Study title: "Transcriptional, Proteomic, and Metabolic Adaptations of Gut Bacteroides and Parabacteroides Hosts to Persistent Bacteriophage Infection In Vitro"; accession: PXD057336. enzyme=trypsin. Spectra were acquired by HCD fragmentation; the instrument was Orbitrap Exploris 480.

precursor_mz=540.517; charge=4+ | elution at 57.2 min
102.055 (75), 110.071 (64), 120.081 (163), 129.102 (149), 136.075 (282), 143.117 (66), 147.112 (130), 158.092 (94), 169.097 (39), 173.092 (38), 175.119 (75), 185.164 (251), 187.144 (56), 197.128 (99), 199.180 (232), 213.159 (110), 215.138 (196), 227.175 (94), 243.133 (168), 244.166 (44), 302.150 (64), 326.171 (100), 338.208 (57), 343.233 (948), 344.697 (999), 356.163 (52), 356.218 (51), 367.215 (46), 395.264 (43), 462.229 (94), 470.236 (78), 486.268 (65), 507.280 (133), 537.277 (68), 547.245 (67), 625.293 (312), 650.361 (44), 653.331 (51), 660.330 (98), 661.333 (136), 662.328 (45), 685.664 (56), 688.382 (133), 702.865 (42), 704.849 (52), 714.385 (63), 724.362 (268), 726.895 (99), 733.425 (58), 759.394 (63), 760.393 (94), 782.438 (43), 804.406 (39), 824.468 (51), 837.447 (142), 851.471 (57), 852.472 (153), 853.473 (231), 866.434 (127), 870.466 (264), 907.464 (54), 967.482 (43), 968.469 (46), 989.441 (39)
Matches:
  NAM(ox)GLHDVYEPLDPPYRR, 90%
PTMs: oxidation on M3; Bond coverage: 5 of 17; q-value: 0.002
Peak annotations: 102.055 [imm E] | 110.071 [imm H] | 136.075 [imm Y] | 158.092 [a2] | 175.119 [y1] | 326.171 [internal PLD] | 344.697 [y5++] | 507.280 [y8++] | 653.331 [y10++] | 688.382 [y5] | 702.865 [y11++]
Likely co-fragmented peptide: ELIVYTEGR, 2+, precursor 540.29. Ions: 243.133 [b2] | 356.218 [b3] | 462.229 [y4] | 625.293 [y5] | 724.362 [y6] | 837.447 [y7]